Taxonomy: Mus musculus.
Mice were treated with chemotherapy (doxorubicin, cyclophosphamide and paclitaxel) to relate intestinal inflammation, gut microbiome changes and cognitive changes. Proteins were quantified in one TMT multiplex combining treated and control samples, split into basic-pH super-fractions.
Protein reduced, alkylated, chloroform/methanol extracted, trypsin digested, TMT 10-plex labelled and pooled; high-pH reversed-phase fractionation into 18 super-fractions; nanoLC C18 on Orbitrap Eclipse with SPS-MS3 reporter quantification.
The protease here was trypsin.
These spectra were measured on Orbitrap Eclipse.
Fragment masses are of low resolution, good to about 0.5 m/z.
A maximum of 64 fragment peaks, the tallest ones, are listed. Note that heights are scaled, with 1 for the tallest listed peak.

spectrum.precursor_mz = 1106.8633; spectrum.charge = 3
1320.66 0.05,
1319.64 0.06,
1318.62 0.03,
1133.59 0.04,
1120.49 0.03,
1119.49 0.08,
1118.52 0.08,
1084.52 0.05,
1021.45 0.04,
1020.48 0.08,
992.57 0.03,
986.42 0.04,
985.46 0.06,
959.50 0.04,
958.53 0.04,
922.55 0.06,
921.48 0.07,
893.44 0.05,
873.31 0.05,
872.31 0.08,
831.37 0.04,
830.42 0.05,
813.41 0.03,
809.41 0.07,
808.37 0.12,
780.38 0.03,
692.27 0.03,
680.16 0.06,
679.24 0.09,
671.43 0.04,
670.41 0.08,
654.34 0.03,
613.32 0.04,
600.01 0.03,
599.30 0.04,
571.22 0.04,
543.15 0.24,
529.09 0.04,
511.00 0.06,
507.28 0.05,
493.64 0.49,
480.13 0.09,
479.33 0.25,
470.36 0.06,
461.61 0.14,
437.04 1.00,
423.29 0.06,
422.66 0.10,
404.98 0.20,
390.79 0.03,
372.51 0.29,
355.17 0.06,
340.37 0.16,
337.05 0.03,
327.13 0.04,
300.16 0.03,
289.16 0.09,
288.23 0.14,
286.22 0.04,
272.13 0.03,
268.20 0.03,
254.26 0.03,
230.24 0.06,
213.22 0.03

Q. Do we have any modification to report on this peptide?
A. Modified: yes (a TMT 6/10/11-plex tag on the N-terminus, oxidation on M1, carbamidomethylation on C20 and carbamidomethylation on C22).

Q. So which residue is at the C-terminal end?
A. The residue is arginine (R).

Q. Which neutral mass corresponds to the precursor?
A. From (m/z − 1.00728) × 3 we get 3317.568 Da.

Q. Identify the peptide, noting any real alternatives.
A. [TMT6plex]-M[Oxidation]GHGDEIVLADANFPTSSIC[Carbamidomethyl]QC[Carbamidomethyl]GPVEIR
Estimated confidence: 99%

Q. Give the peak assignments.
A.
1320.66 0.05 none,
1319.64 0.06 none,
1318.62 0.03 y11,
1133.59 0.04 none,
1120.49 0.03 none,
1119.49 0.08 none,
1118.52 0.08 y9,
1084.52 0.05 b8,
1021.45 0.04 none,
1020.48 0.08 none,
992.57 0.03 none,
986.42 0.04 b7 isotope,
985.46 0.06 b7,
959.50 0.04 none,
958.53 0.04 y8,
922.55 0.06 none,
921.48 0.07 none,
893.44 0.05 none,
873.31 0.05 b6 isotope,
872.31 0.08 b6,
831.37 0.04 y7 isotope,
830.42 0.05 y7,
813.41 0.03 y7-NH3,
809.41 0.07 none,
808.37 0.12 none,
780.38 0.03 none,
692.27 0.03 none,
680.16 0.06 none,
679.24 0.09 none,
671.43 0.04 y6 isotope,
670.41 0.08 y6,
654.34 0.03 none,
613.32 0.04 y5,
600.01 0.03 none,
599.30 0.04 b9++,
571.22 0.04 b3,
543.15 0.24 b8++ or a3,
529.09 0.04 none,
511.00 0.06 none,
507.28 0.05 none,
493.64 0.49 b7++,
480.13 0.09 none,
479.33 0.25 none,
470.36 0.06 none,
461.61 0.14 none,
437.04 1.00 b6++,
423.29 0.06 none,
422.66 0.10 none,
404.98 0.20 none,
390.79 0.03 none,
372.51 0.29 b5++,
355.17 0.06 none,
340.37 0.16 none,
337.05 0.03 none,
327.13 0.04 none,
300.16 0.03 none,
289.16 0.09 none,
288.23 0.14 y2,
286.22 0.04 b3++,
272.13 0.03 none,
268.20 0.03 none,
254.26 0.03 none,
230.24 0.06 none,
213.22 0.03 none

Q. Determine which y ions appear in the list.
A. y2, y5, y6, y7, y8, y9 and y11.

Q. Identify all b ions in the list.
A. b3, b5, b6, b7, b8 and b9.